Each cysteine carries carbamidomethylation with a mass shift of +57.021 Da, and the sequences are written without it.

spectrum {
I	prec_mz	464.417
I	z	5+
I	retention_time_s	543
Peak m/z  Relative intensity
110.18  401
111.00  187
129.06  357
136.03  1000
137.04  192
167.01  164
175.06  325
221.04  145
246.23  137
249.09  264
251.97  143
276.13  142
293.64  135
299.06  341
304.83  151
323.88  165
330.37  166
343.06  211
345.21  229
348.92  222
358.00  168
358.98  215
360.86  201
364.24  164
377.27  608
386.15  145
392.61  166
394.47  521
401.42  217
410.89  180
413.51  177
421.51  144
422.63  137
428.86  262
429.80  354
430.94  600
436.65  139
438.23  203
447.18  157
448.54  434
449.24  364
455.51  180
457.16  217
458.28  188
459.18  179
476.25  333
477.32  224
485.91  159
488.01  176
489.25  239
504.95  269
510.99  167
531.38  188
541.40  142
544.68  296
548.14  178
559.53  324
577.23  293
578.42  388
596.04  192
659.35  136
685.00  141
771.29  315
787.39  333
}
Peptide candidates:
#1 HQQHQQHYGGSGTTGHTMVAR 0.99
Elemental formula: C95H144N36O31S | Calculated mass: 2317.0519 Da | Intensity explained: 32% | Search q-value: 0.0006 | From protein: Transcription factor E2f1 (E2f1, Q27368) | Residues: 30-50
Annotated peaks: immonium Y at 136.03; b6(2+) at 394.47; immonium H at 110.18; b12(3+) at 449.24; b6 at 787.39; y4 at 476.25; y1 at 175.06; y11(2+) at 559.53; y7 at 771.29; y5 at 577.23; b2-NH3 at 249.09; y3 at 345.21; b5(2+) at 330.37; y2 at 246.23; b5 at 659.35

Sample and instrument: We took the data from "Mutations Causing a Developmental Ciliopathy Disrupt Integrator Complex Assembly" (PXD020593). The study's record names Drosophila melanogaster and Homo sapiens. The sample was digested using trypsin. Spectra were acquired on Orbitrap Fusion. Fragment m/z values are accurate only to about 0.5.